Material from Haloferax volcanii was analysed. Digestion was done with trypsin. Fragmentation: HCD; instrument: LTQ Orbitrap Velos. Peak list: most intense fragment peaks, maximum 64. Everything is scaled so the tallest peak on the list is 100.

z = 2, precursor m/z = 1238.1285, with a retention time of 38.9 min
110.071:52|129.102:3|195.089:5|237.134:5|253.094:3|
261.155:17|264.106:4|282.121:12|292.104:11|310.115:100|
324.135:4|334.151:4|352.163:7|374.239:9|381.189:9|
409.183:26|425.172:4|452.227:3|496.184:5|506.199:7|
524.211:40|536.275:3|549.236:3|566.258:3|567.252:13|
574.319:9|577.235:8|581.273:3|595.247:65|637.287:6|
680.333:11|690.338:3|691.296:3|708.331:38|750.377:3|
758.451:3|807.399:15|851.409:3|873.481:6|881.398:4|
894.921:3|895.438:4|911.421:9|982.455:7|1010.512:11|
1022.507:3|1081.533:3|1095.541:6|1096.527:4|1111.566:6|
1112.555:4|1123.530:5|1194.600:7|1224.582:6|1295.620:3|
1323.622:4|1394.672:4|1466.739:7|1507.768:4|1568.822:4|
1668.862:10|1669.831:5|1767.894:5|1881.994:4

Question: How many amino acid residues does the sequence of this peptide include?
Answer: 25 amino acid residues.

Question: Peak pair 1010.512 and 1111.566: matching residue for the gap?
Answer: The difference is 101.054, which corresponds to threonine (T), residue mass 101.048.

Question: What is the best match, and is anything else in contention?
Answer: DGHVDALVTTGANLTHDAIEAIGGK
Assignment confidence: very high

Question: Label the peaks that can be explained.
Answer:
* 110.071 = imm H
* 129.102 = y1-H2O
* 195.089 = internal GH
* 237.134 = internal HV
* 253.094 = internal HD
* 261.155 = y3
* 282.121 = a3
* 292.104 = b3-H2O
* 310.115 = b3
* 352.163 = internal HVD
* 374.239 = y4
* 381.189 = a4
* 409.183 = b4
* 506.199 = b5-H2O
* 524.211 = b5
* 567.252 = a6
* 574.319 = y6
* 577.235 = b6-H2O
* 595.247 = b6
* 680.333 = a7
* 708.331 = b7
* 807.399 = b8
* 894.921 = b18(2+)
* 1010.512 = y10
* 1111.566 = y11
* 1668.862 = y17

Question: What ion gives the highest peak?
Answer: The peak at m/z 310.115 comes from b3, that is, the first 3 residues (DGH), charge 1+.